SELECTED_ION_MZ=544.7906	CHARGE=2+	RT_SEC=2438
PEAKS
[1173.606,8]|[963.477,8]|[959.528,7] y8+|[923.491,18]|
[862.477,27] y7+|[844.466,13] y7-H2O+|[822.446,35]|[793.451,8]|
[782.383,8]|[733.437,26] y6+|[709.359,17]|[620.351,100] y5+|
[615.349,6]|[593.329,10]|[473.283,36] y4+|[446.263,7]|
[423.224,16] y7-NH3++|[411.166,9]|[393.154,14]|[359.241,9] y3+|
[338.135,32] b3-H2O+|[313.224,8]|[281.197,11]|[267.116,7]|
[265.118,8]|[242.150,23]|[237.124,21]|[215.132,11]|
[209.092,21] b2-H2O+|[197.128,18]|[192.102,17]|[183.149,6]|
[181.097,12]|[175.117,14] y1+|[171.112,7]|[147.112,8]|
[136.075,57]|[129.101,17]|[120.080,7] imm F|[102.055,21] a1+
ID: EPEIFNAIR (secure, 99%)
Error: +0.4 ppm
Backbone bonds with an ion: 7 of 8
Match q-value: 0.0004
Precursor neutral mass: 1087.567 Da
Order not shown by the fragments: A7-I8

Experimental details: Digestion of the proteins employed trypsin.